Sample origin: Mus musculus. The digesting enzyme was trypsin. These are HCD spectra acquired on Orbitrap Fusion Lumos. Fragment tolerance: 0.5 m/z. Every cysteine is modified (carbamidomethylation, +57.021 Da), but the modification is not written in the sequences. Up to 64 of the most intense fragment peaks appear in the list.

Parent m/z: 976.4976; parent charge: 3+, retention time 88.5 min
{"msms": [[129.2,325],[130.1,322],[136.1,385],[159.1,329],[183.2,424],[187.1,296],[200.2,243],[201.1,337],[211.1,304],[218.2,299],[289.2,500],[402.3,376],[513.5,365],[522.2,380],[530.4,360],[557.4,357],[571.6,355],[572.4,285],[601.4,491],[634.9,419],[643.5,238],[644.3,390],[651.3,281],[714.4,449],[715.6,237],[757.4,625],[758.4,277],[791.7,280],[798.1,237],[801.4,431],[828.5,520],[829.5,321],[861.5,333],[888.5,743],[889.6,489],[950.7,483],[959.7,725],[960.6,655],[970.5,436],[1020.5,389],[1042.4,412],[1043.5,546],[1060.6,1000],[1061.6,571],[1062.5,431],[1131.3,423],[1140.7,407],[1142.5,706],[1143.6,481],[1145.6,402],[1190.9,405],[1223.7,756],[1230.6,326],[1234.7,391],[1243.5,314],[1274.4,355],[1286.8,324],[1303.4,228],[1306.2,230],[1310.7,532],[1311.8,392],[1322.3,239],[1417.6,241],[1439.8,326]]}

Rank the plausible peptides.
RASEISIASQVSGMAESYTASSIAQIAAK [99%]

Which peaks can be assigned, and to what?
{"y(11)": 1060.6, "y(12)": 1223.7, "y(9)": 888.5, "y(10)": 959.7, "b(11) or y(23)^2": 1142.5, "b(7)": 757.4, "y(11) iso1": 1061.6, "b(10)": 1043.5, "y(13)": 1310.7, "b(8)": 828.5, "y(3)": 289.2, "y(6)": 601.4, "y(9) iso1": 889.6, "y(7)": 714.4, "parent-H2O^3": 970.5, "y(8)": 801.4, "y(13) iso1": 1311.8, "b(6)": 644.3, "b(20)^2": 1020.5, "imm(Y)": 136.1, "b(10)^2": 522.2, "y(4)": 402.3, "y(5)": 530.4, "b(5)": 557.4, "y(14)": 1439.8, "a(1)": 129.2, "b(13)": 1286.8, "b(8) iso1": 829.5, "y(2)": 218.2, "b(7) iso1": 758.4, "a(2) or y(2)-H2O": 200.2, "b(14)": 1417.6}

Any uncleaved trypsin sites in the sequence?
1: after R1.

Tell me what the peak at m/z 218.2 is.
m/z 218.2 is assigned as y(2), that is, the last 2 residues (AK), charge 1+.

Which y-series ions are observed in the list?
y2, y3, y4, y5, y6, y7, y8, y9, y10, y11, y12, y13 and y14.

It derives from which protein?
Isoform 2 of Membrane-associated phosphatidylinositol transfer protein 2 (Pitpnm2, Q6ZPQ6-2), residues 818 to 846 (other genes whose proteins hold it: 2).